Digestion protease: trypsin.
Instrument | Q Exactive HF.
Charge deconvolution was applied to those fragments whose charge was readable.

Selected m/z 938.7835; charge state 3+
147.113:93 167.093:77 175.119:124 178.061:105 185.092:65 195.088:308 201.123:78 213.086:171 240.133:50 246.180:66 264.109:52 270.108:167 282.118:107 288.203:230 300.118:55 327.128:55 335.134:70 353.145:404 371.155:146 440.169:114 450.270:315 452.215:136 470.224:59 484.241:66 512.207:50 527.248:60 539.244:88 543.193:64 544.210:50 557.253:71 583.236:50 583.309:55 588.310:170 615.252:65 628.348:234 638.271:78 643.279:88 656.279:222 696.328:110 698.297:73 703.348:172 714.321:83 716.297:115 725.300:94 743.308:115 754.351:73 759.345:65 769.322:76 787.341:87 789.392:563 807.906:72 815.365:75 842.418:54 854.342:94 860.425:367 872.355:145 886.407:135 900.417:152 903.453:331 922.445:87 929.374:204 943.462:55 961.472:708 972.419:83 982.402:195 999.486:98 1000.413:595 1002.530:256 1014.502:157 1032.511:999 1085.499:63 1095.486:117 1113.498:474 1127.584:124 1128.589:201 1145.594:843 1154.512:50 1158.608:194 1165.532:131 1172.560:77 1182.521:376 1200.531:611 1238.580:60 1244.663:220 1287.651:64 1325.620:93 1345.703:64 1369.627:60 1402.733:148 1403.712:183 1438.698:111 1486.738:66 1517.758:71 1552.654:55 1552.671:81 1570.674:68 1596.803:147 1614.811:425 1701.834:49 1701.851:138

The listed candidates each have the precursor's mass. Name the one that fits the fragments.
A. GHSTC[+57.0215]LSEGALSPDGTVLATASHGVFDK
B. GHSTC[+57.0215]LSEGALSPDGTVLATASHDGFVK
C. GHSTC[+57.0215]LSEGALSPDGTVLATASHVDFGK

B
Ion matches (b and y): 25 for A, 27 for B and 25 for C.

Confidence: 99%
Peaks accounted for: 147.113 = y1, 167.093 = a2, 185.092 = internal SP, 195.088 = b2, 201.123 = internal LS, 213.086 = internal PD, 246.180 = y2, 264.109 = b3-H2O, 270.108 = internal PDG, 282.118 = b3, 300.118 = internal SPD, 371.155 = internal PDGT, 450.270 = y4, 470.224 = internal PDGTV, 543.193 = b5, 557.253 = b11++, 583.309 = internal PDGTVL, 638.271 = b6-H2O, 656.279 = b6, 725.300 = b7-H2O, 743.308 = b7, 789.392 = y7, 807.906 = y16++, 842.418 = y8-H2O, 854.342 = b8-H2O, 860.425 = y8, 872.355 = b8, 929.374 = b9, 943.462 = y9-H2O, 961.472 = y9, 972.419 = a10, 982.402 = b10-H2O, 1000.413 = b10, 1014.502 = y10-H2O, 1032.511 = y10, 1085.499 = a11, 1095.486 = b11-H2O, 1113.498 = b11, 1127.584 = y11-H2O, 1145.594 = y11, 1182.521 = b12-H2O, 1200.531 = b12, 1244.663 = y12, 1325.620 = b27-H2O++, 1345.703 = y13, 1402.733 = y14, 1517.758 = y15, 1552.671 = b16-H2O, 1570.674 = b16, 1596.803 = y16-H2O, 1614.811 = y16, 1701.851 = y17